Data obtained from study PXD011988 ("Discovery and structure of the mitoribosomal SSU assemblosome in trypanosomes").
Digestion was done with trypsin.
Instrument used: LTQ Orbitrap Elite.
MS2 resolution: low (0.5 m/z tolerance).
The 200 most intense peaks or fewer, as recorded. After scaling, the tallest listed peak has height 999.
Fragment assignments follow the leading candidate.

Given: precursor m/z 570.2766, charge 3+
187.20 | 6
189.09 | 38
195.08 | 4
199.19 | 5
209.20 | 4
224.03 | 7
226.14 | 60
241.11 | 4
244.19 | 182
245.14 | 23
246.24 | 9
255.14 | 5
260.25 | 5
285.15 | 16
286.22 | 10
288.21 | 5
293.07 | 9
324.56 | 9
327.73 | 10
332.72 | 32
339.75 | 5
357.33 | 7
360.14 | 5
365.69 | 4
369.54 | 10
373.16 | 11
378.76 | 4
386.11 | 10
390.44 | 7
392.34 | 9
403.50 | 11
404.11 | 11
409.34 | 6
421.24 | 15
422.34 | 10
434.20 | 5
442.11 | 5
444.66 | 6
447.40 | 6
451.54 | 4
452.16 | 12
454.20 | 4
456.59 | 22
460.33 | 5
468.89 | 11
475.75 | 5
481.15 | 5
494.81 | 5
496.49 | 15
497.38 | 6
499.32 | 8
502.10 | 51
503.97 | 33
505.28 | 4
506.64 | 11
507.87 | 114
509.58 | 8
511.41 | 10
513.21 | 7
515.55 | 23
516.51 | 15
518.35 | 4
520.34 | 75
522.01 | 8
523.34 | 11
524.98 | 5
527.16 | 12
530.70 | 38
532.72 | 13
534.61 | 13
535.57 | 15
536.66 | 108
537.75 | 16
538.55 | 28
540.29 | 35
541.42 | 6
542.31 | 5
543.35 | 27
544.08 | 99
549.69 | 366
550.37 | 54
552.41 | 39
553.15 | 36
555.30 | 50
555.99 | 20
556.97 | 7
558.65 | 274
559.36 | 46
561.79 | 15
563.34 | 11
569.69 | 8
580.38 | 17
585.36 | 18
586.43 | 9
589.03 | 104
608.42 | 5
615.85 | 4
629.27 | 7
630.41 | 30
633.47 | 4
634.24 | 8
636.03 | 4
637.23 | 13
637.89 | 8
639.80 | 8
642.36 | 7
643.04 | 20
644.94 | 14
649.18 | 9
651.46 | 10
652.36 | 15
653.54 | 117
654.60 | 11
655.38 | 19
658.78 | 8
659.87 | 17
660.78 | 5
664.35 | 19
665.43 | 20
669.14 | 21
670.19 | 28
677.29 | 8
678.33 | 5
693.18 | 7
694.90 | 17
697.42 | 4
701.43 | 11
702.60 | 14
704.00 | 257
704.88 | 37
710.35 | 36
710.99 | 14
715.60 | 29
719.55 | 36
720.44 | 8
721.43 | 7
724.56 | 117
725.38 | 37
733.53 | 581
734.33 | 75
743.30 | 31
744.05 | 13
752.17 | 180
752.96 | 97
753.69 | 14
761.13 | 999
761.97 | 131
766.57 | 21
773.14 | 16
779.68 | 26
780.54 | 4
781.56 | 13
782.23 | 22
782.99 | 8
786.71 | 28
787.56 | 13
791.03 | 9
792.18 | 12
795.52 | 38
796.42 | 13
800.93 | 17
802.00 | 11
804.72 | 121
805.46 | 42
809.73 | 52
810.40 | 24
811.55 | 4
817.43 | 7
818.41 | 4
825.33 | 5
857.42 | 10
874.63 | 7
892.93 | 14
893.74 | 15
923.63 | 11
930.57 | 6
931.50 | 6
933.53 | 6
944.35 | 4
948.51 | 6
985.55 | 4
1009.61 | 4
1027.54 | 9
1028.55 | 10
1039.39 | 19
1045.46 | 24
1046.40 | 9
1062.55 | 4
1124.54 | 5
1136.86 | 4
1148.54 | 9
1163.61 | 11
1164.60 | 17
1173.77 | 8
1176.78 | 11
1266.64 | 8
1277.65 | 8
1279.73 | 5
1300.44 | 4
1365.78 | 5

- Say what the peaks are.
  761.13 y12(2+), 733.53 b12(2+), 704.00 y11(2+), 244.19 y2, 752.17 y12-H2O(2+) or y12-NH3(2+), 804.72 y13(2+), 653.54 y10(2+), 724.56 b12-H2O(2+), 507.87 y12(3+), 536.66 y13(3+), 589.03 y9(2+), 520.34 y8(2+), 226.14 y2-H2O, 189.09 b2, 332.72 y5(2+), 670.19 b6, 1045.46 b9, 669.14 b11(2+), 1046.40 b9+i

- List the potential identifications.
  TSNTEHFLDKYEPK, probability 0.99